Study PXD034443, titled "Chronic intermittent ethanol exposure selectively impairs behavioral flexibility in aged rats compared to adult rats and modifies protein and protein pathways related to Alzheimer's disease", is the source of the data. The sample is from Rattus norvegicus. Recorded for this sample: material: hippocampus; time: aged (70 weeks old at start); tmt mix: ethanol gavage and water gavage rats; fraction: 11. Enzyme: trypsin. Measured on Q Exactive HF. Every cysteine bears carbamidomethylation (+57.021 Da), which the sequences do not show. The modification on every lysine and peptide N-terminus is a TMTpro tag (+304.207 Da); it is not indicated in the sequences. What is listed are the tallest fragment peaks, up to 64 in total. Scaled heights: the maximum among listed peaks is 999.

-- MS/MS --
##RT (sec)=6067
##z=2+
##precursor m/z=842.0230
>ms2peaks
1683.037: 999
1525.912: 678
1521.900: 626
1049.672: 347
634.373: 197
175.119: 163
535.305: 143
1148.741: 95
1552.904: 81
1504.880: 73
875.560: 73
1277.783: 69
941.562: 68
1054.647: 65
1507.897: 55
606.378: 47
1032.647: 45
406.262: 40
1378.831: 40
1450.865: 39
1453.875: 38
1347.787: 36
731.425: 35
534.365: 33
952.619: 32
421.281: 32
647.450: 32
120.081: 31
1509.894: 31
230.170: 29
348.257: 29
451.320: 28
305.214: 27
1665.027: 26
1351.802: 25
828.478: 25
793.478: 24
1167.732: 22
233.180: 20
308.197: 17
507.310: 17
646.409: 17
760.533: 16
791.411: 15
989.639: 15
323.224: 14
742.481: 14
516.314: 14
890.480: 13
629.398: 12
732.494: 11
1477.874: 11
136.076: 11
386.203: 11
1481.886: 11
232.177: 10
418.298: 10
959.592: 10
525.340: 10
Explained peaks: y_1 175.119, y_4 516.314, y_5 629.398, y_6 742.481, y_8 952.619, y_9 1049.672, y_9^2+ 525.340, y_10 1148.741, y_11 1277.783, b_1 406.262, b_2 535.305, b_3 634.373, b_4 731.425, b_5 828.478, b_6 941.562, b_7 1054.647, b_8 1167.732, y_3-NH3 386.203, y_9-NH3 1032.647, a_2 507.310, a_3 606.378, prec 1683.037, internal PPL 308.197, internal PPLL 421.281, internal PPLLL 534.365, internal PPLLLI 647.450, tag ion 305.214
Possible sequences: {"TEVPPLLLILDR": "99%"}
Bonds covered: 9 of 11 | From protein: Vacuolar protein sorting-associated protein 45 (Vps45, O08700) | Taxon: Rattus norvegicus | Precursor neutral mass: 1682.031 Da | Order not shown by the fragments: I9-D11